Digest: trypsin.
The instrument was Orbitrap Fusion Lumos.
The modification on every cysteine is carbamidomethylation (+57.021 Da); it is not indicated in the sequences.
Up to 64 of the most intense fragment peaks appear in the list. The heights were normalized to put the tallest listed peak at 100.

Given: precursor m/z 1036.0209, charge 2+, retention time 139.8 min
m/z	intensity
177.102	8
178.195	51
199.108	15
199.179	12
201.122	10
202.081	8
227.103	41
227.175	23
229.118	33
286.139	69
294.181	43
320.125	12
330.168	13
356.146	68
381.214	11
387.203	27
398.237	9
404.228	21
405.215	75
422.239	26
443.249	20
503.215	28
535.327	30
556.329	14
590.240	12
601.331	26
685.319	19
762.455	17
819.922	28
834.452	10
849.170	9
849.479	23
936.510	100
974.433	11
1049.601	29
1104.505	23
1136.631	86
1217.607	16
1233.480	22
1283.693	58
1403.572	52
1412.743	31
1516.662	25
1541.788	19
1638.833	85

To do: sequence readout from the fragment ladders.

The neutral mass of the precursor (m/z 1036.0209, 2+) is 2070.027 Da.

y series, read from the C-terminus, starting from water plus a proton (19.018):
y2 294.181: +275.163 = a gap that may be F + K (this step gives no order)
y3 422.239: +128.058 = Q
y4 535.327: +113.088 = L/I
y6 762.455: +227.128 = a gap that may be A + R, or L/I + N, or Q + V (this step gives no order)
y7 849.479: +87.024 = S
y8 936.510: +87.031 = S
y9 1049.601: +113.091 = L/I
y10 1136.631: +87.030 = S
y11 1283.693: +147.062 = F
y12 1412.743: +129.050 = E
y13 1541.788: +129.045 = E
y14 1638.833: +97.045 = P
MH+ minus the last y ion: 432.20 = an unassigned stretch

b ladder, starting at 1.007 for a proton, read from the N-terminus:
b2 229.118: +228.111 = a gap that may be D + L/I, or E + V, or M + P (this step gives no order)
b3 286.139: +57.021 = G

b 286.139 plus y 1638.833 differs from the neutral mass plus two protons by 147.07 = F

So far the sequence reads [228.111 Da]GFPEEFSLSS[227.128 Da]LQ[275.163 Da], with masses in place of the unread parts. L = Leu or Ile.

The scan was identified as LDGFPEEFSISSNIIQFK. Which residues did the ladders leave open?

228.111 Da is LD, whose residues add up to 228.111.
227.128 Da is NI, whose residues add up to 227.127.
275.163 Da is FK, whose residues add up to 275.163.
Calculated mass 2070.031 Da; observed 2070.027 Da.

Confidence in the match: firm, 99%
Peak annotations:
mz,ion
294.181,y2
422.239,y3
535.327,y4
762.455,y6
849.479,y7
936.510,y8
1049.601,y9
1136.631,y10
1283.693,y11
1412.743,y12
1541.788,y13
1638.833,y14
819.922,y14++
229.118,b2
286.139,b3
404.228,y3-H2O
405.215,y3-NH3
201.122,a2
199.108,PE-CO internal
199.179,II-CO internal
202.081,SN internal
227.103,PE internal
227.175,II internal
320.125,DGF internal
356.146,PEE internal
503.215,FPEE internal